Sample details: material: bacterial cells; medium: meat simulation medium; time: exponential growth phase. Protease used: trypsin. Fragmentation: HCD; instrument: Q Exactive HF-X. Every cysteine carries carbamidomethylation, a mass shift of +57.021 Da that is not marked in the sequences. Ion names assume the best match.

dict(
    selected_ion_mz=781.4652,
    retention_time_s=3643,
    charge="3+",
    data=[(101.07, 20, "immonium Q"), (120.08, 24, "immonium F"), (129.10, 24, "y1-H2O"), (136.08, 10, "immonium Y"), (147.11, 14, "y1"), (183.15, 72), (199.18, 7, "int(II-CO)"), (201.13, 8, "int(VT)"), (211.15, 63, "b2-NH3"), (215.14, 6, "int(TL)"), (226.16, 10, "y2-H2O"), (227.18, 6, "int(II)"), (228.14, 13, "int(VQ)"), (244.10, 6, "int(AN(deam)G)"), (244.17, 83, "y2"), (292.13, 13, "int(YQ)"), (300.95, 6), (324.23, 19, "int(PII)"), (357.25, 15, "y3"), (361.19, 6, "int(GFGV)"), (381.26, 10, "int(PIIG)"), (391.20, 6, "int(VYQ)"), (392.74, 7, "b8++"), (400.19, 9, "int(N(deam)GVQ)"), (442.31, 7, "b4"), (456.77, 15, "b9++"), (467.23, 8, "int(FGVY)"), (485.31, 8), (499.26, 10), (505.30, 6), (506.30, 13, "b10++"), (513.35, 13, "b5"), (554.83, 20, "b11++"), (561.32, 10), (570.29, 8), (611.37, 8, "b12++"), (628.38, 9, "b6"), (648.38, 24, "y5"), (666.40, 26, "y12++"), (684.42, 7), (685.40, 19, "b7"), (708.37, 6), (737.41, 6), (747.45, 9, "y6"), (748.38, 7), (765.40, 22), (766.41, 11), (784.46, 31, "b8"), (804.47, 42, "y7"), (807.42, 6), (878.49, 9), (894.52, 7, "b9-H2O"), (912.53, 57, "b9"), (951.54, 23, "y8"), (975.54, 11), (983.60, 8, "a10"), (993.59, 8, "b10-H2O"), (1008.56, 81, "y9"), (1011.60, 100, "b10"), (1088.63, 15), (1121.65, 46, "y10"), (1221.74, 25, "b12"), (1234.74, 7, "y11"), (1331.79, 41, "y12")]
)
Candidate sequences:
* KVTLAN(deam)GVQVPIIGFGVYQIPK (high)
Mods: deamidation on N6; Calculated mass: 2341.3410 Da; Error: +14.0 ppm; Share of listed intensity explained: 82%; Protein's organism: Carnobacterium divergens; Observed mass: 2341.374 Da; Order not fixed by the main ion series: K1-L4, Y18-Q19